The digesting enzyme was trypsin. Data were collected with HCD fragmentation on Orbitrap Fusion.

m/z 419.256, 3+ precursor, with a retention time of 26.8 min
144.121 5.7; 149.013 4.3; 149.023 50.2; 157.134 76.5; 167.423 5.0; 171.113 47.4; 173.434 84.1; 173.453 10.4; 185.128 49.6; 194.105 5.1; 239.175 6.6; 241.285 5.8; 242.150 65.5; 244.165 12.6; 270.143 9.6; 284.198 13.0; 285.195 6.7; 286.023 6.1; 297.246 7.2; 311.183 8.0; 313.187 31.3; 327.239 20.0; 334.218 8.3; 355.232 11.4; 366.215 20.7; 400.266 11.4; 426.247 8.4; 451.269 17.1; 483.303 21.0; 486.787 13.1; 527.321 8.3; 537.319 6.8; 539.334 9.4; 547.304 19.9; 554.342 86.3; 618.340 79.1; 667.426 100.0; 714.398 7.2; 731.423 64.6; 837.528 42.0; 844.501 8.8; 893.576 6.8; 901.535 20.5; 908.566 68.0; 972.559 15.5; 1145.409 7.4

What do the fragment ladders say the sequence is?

The 3+ precursor at m/z 419.256 corresponds to a neutral mass of 1254.746 Da.

y ladder as read from the C-terminus, with water plus a proton (19.018) as the base:
y2 244.165: +225.147 = a gap that fits K + P (order open)
y3 400.266: +156.101 = R
y4 547.304: +147.038 = M(+15.99)
y5 618.340: +71.036 = A
y6 731.423: +113.083 = L/I
y7 844.501: +113.078 = L/I
y8 901.535: +57.034 = G
y9 972.559: +71.024 = A
Gap between the last y ion and the whole peptide (MH+): 283.19 = an unresolved gap

Starting from a proton (1.007), the b series reads from the N-terminus:
b2 171.113: +170.106 = a gap that fits A + V, or G + L/I (order open)
b3 284.198: +113.085 = L/I
b4 355.232: +71.034 = A

Result: <170.106>LAGLLAM(ox)R<225.147>, incomplete where a mass is shown. L stands for leucine or isoleucine, which have the same mass.

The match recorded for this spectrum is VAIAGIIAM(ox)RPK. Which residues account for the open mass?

170.106 = VA (calculated 170.106)
225.147 = PK (calculated 225.148)
Total: 1254.748 Da calculated, 1254.746 Da from the precursor.

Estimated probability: 99%
Fragment annotation: {"b2+": 171.113, "IAG internal": 242.150, "y2+": 244.165, "b3+": 284.198, "AIAG internal": 313.187, "a4+": 327.239, "y6-CH4SO++": 334.218, "b4+": 355.232, "y6++": 366.215, "y3+": 400.266, "y8++": 451.269, "y4-CH4SO+": 483.303, "y9++": 486.787, "y4+": 547.304, "y5-CH4SO+": 554.342, "y5+": 618.340, "y6-CH4SO+": 667.426, "y6-NH3+": 714.398, "y6+": 731.423, "y8-CH4SO+": 837.528, "y7+": 844.501, "y8+": 901.535, "y9-CH4SO+": 908.566, "y9+": 972.559}